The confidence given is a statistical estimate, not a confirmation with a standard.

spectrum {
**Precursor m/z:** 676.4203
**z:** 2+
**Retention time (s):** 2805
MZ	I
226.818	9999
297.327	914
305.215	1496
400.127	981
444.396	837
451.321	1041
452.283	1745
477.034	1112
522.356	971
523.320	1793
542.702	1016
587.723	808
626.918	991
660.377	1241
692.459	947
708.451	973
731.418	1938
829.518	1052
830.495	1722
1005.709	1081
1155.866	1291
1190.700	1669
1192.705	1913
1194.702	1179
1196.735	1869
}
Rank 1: (tmtpro)-FAHAVAK(tmtpro)
Confidence: confident, 99%
Modified residues: a TMTpro tag on the N-terminus and a TMTpro tag on K7
Calculated monoisotopic mass: 1350.8269 Da
Mass error: -0.6 ppm
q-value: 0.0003
Residues whose order the peaks leave open: none
What each peak is: 731.418 is b4, 523.320 is b2, 452.283 is b1, 830.495 is b5, 305.215 is cleaved tag, 660.377 is b3, 829.518 is y5, 451.321 is y1, 522.356 is y2, 692.459 is y4

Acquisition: For digestion, trypsin was used. What were the spectra measured on? Orbitrap Fusion Lumos.